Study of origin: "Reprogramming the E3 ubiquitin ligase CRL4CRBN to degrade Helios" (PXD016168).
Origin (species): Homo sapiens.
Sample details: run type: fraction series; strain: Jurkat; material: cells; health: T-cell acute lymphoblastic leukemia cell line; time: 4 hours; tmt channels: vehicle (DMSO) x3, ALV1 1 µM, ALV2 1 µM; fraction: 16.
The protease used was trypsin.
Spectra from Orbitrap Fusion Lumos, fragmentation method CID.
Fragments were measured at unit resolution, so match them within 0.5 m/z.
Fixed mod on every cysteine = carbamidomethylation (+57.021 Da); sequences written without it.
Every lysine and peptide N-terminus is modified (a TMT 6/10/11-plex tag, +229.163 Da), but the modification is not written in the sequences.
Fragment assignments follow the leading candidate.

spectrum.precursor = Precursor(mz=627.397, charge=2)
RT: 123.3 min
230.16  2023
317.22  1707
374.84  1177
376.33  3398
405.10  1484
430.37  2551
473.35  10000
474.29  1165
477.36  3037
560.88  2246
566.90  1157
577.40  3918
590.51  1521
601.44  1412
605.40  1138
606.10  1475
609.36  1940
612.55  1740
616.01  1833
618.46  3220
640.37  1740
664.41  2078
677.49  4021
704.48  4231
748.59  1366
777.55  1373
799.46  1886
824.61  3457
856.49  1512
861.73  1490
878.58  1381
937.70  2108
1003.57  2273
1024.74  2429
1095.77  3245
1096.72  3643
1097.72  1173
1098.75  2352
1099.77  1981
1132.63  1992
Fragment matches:
376.33,y1+
477.36,y2+
590.51,y3+
677.49,y4+
824.61,y5+
937.70,y6+
317.22,b1+
430.37,b2+
577.40,b3+
664.41,b4+
777.55,b5+
878.58,b6+
618.46,prec-H2O++
Candidate: SLFSITK
Posterior probability: 99%
PTMs: only the fixed ones
Chemical formula: C53[13C]8H102N10[15N]2O15
Intensity explained: 36%
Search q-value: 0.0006
Protein: Transcription regulator protein BACH2 (BACH2, Q9BYV9)
Species: Homo sapiens